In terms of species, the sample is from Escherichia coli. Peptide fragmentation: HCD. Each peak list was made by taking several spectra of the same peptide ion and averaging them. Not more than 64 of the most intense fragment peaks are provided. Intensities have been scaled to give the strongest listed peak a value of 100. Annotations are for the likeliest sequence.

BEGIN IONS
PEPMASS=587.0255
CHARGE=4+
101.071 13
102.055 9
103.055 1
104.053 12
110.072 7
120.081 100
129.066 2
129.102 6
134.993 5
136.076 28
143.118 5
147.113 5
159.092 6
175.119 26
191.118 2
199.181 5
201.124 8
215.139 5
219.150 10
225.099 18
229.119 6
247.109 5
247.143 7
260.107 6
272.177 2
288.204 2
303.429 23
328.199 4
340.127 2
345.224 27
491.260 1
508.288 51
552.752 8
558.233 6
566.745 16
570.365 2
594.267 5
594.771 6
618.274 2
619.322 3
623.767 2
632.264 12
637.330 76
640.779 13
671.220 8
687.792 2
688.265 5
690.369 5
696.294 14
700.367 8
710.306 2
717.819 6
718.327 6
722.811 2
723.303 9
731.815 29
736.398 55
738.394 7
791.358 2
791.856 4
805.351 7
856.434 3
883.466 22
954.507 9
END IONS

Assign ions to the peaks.
101.071 [immonium Q] | 102.055 [immonium E] | 104.053 [immonium M] | 110.072 [immonium H] | 120.081 [immonium F] | 136.076 [immonium Y] | 175.119 [y1] | 201.124 [int VE-CO] | 219.150 [int FV-CO] | 225.099 [b2] | 229.119 [int VE] | 247.143 [int FV] | 260.107 [int MQ] | 288.204 [y2] | 328.199 [y3-NH3] | 340.127 [b3] | 345.224 [y3] | 491.260 [y4-NH3] | 508.288 [y4] | 558.233 [b10-NH3++] | 566.745 [b10++] | 619.322 [y5-H2O] | 632.264 [b11++] | 637.330 [y5] | 671.220 [b6] | 696.294 [b12++] | 722.811 [b13-H2O++] | 723.303 [b13-NH3++] | 731.815 [b13++] | 736.398 [y6] | 805.351 [b14++] | 883.466 [y7] | 954.507 [y8]

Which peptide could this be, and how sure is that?
SHDC[Carbamidomethyl]GNKLGYMQAFVEYGIR
P(correct): 99%

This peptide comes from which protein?
UTP--glucose-1-phosphate uridylyltransferase (galU, P0AEP3), residues 263 to 282.

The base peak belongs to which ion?
That's immonium F at m/z 120.081, in other words the immonium ion of phenylalanine.